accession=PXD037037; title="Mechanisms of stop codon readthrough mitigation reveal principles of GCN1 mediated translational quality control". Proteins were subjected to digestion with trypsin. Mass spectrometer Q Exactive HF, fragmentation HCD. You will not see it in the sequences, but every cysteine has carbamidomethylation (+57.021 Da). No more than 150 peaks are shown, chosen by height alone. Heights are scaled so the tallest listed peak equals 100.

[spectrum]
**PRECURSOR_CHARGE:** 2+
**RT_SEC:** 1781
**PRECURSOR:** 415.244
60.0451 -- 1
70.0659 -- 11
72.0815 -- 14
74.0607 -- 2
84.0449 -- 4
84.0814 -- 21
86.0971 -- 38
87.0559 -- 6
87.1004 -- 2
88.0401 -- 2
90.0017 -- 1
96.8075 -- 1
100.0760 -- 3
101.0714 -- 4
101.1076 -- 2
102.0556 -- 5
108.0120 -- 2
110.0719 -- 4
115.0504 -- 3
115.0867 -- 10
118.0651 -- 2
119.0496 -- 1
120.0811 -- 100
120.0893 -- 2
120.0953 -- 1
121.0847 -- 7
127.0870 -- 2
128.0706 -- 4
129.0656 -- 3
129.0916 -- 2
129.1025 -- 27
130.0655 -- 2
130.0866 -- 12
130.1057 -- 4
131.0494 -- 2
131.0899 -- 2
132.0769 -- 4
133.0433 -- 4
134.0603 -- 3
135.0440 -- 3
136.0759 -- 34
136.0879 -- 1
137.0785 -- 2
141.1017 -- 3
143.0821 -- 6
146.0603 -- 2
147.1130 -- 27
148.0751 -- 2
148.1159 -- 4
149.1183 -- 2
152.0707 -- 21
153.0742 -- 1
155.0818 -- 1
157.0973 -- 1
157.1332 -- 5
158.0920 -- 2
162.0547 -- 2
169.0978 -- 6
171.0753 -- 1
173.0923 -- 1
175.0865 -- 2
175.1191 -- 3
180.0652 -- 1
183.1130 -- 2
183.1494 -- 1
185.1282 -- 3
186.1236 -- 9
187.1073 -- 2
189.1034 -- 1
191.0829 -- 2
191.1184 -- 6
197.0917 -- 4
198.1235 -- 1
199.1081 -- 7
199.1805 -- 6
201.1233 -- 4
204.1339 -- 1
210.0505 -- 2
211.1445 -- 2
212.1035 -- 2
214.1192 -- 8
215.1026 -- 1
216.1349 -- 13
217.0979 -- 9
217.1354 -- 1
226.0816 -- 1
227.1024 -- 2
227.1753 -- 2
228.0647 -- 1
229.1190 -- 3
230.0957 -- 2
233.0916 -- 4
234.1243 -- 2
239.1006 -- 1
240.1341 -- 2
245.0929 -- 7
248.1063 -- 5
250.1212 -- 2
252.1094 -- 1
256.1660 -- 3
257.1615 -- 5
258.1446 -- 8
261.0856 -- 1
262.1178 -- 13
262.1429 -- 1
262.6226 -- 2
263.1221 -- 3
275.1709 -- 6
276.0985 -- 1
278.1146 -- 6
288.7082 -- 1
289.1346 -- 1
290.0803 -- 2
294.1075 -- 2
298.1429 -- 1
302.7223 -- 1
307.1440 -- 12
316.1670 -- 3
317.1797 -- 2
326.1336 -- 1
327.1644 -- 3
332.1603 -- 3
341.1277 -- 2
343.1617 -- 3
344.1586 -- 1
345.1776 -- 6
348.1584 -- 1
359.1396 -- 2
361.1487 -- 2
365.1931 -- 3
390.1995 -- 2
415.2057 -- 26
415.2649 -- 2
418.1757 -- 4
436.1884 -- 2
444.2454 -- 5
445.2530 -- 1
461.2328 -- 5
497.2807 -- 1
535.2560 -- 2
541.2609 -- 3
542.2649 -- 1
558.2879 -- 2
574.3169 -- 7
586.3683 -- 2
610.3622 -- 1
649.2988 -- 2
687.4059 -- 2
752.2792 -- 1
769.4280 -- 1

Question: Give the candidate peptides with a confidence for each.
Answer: AAILADQK
Confidence: almost certain

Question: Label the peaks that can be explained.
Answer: 147.1130 y1 +K, 275.1709 y2 +Q, 390.1995 y3 +D, 461.2328 y4 +A, 574.3169 y5 +L, 687.4059 y6 +I, 143.0821 b2 +AA, 256.1660 b3 +I, 129.1025 y1-H2O, 130.0866 y1-NH3, 257.1615 y2-H2O, 258.1446 y2-NH3, 115.0867 a2, 84.0449 imm(Q-NH3), 84.0814 imm(K-NH3), 86.0971 imm(L/I), 88.0401 imm(D), 101.0714 imm(Q), 101.1076 imm(K), 87.1004 imm(L/I) isotope, 130.1057 y1-H2O isotope, 131.0899 y1-NH3 isotope, 148.1159 y1 isotope

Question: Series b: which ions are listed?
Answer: b2 and b3.

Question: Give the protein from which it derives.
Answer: Major sperm protein (CELE_F42A9.7, Q95ZT8, Caenorhabditis elegans), residues 115 to 122.

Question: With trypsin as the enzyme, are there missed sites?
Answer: No missed cleavages.

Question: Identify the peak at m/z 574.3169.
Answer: For m/z 574.3169, the assignment is y5: the last 5 residues (LADQK), charge 1+.